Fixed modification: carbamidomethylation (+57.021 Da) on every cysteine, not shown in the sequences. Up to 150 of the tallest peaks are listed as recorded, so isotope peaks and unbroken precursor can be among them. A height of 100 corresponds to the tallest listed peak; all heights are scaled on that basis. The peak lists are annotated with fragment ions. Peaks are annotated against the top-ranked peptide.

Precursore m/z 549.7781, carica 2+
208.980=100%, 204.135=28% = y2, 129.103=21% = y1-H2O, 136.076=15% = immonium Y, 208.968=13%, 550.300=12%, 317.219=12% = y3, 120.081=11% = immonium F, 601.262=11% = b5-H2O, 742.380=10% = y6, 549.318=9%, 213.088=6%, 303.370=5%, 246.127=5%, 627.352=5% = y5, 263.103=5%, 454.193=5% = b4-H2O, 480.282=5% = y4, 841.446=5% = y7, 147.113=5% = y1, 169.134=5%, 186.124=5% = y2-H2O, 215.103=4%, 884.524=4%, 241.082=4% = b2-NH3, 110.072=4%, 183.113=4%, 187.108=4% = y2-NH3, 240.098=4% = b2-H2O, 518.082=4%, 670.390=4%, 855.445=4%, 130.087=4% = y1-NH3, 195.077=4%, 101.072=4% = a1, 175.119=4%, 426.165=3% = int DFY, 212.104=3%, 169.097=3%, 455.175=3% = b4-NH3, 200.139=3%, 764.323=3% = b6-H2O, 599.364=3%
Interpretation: QEVDFYLGK
Posterior probability: 0.99
Mods: none
Elemental formula: C51H75N11O16
Mass error: +2.1 ppm
Cleavages seen: 7 of 8
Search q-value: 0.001
Protein's organism: Macrostomum lignano
Residues the ladder does not order: Q1-E2

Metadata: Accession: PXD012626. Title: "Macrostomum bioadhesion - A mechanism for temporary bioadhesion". Origin (species): Macrostomum lignano. Recorded for this sample: strain: DV1; material: tail tissue; extract: deglycosylated. Protease for the digest: trypsin. The instrument in this experiment was Q Exactive; ions were fragmented by HCD.